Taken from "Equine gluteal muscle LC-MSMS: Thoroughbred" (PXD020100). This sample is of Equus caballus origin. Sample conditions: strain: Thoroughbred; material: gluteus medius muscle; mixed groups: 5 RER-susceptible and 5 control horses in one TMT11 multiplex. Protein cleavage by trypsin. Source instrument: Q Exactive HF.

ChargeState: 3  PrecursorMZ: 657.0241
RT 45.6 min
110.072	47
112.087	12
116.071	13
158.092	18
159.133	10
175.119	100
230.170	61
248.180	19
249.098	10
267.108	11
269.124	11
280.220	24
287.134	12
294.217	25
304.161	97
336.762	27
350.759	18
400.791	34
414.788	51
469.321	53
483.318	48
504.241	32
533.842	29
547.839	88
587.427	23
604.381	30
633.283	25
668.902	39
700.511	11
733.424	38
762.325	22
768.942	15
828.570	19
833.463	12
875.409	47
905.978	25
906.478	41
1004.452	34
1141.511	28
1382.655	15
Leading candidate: [TMT6plex]-K[TMT6plex]LQHELEEAEER
Match confidence: possible
Alternatives: [TMT6plex]-K[TMT6plex]IQHELEEAEER, possible
Observed mass: 1968.050 Da
Fragment matches (top candidate): y1 = 175.12; y2 = 304.16; b5²⁺ = 547.84; tag ion = 230.17; b3²⁺ = 414.79; b4²⁺ = 483.32; y7 = 875.41; imm. H = 110.07; b7²⁺ = 668.90; b8²⁺ = 733.42; y8 = 1004.45; y4 = 504.24; b6²⁺ = 604.38; y9 = 1141.51; y5 = 633.28; b1²⁺ = 294.22; b1 = 587.43; y6 = 762.33; b3 = 828.57; b2²⁺ = 350.76; y1-NH3 = 158.09; y11 = 1382.66; b9²⁺ = 768.94; y2-NH3 = 287.13; imm. R-NH3 = 112.09; b10²⁺ = 833.46; HE internal = 267.11; b2 = 700.51; HE-H2O internal = 249.10